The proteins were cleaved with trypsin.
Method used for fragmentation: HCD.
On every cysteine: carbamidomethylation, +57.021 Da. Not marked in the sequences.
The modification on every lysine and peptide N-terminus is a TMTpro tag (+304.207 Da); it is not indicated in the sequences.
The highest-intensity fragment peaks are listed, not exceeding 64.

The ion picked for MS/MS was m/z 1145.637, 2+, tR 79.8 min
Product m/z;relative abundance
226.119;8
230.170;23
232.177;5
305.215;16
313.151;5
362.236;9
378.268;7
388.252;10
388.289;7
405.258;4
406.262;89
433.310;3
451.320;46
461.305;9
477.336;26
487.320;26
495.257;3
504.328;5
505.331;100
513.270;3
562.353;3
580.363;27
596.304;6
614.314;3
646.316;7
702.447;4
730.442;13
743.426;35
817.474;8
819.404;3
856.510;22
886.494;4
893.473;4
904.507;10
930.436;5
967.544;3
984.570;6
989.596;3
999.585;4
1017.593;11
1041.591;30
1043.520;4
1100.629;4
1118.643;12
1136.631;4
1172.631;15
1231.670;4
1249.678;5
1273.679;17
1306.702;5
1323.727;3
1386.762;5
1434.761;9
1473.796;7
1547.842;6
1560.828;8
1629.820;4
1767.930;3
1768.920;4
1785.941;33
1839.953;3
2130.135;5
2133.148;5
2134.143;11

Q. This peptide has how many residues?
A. Length: 15 residues.

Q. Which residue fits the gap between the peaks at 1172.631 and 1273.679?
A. Gap 101.048: threonine (T), residue mass 101.048.

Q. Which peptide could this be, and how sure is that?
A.
1) TVPQSSLTMGQLYEK, probability 99%

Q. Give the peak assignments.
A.
226.12,int(PQ)
305.22,tag ion
313.15,int(PQS)
378.27,a(1)
406.26,b(1)
433.31,y(1)-H2O
451.32,y(1)
477.34,a(2)
487.32,b(2)-H2O
505.33,b(2)
513.27,int(PQSSL)
562.35,y(2)-H2O
580.36,y(2)
614.31,int(PQSSLT)
702.45,a(4)
730.44,b(4)
743.43,y(3)
817.47,b(5)
856.51,y(4)
886.49,b(6)-H2O
893.47,y(13) 2+
904.51,b(6)
967.54,y(5)-NH3
984.57,y(5)
989.60,a(7)
999.59,b(7)-H2O
1017.59,b(7)
1041.59,y(6)
1100.63,b(8)-H2O
1118.64,b(8)
1136.63,prec-H2O 2+
1172.63,y(7)
1231.67,b(9)-H2O
1249.68,b(9)
1273.68,y(8)
1306.70,b(10)
1386.76,y(9)
1434.76,b(11)
1473.80,y(10)
1547.84,b(12)
1560.83,y(11)
1767.93,y(13)-H2O
1768.92,y(13)-NH3
1785.94,y(13)
1839.95,b(14)

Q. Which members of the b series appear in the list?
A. b1, b2, b4, b5, b6, b7, b8, b9, b10, b11, b12 and b14.

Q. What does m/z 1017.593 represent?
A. You are looking at b(7) at m/z 1017.593, which corresponds to the first 7 residues (TVPQSSL), charge 1+.